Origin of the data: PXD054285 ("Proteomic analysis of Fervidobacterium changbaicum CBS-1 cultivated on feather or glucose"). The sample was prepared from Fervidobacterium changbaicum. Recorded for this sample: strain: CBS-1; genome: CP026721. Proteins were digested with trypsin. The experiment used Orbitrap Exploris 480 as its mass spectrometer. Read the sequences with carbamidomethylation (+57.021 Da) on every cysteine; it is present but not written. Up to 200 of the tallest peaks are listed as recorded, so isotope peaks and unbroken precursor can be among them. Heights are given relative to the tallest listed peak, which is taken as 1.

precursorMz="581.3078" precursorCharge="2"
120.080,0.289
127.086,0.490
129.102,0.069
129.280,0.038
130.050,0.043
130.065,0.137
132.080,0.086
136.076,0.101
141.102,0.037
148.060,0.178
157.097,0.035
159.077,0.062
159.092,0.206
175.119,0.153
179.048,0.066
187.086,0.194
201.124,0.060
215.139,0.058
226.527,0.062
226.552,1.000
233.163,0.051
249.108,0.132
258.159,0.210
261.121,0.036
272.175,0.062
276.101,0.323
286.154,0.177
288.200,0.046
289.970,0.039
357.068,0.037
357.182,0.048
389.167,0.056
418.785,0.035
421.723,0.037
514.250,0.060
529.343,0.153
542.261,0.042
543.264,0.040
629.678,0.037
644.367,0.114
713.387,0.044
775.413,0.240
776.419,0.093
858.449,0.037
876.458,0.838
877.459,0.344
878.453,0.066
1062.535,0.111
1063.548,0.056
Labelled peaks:
159.09 imm. W
175.12 y1
258.16 a2
286.15 b2
288.20 y2
529.34 y4
644.37 y5
775.41 y6
776.42 y6 M+1
858.45 y7-H2O
876.46 y7
877.46 y7 M+1
1062.54 y8
First choice: VWTMDQILR
Posterior probability: 0.99
Elemental formula: C52H84N14O14S | Monoisotopic mass: 1160.6012 Da | Precursor mass error: -0.1 ppm | Intensity explained: 39% | Bond coverage: 7 of 8 | From protein: Aldo/keto reductase (CBS1_02535, A0ABX5QQV1) | Peptide ends: one end was not made by the enzyme